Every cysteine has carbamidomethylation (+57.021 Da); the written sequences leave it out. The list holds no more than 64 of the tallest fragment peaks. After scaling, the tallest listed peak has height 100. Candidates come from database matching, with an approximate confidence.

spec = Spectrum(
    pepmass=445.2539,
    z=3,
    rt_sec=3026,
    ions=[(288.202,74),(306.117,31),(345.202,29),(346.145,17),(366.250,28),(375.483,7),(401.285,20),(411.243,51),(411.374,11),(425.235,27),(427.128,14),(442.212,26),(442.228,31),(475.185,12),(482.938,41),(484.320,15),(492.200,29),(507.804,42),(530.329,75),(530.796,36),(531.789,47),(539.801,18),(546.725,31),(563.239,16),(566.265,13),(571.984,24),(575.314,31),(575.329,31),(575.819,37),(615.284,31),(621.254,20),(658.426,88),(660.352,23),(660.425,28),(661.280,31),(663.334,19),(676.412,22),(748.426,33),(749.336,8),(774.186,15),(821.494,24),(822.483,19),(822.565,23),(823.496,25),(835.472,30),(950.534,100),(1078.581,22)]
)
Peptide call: AIAQEYKELLR
Match probability: 0.99
Elemental formula: C60H100N16O18
Precursor mass error: -0.2 ppm
Explained intensity: 43%
Bonds covered: 8 of 10
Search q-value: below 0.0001
Precursor neutral mass: 1332.740 Da
Peak identities:
  288.202 y2
  401.285 y3
  411.243 y6 2+
  442.228 int. IAQE
  530.329 y4
  530.796 y8-H2O 2+
  539.801 y8 2+
  575.314 y9 2+
  575.819 y9 2+ M+1
  658.426 y5
  821.494 y6
  950.534 y7
  1078.581 y8

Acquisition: The sample derives from Flavobacterium johnsoniae. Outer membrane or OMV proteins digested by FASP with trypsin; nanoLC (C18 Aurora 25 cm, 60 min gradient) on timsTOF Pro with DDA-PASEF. Experimental condition: medium: CYE medium. Digestion: trypsin. MS instrument: timsTOF Pro.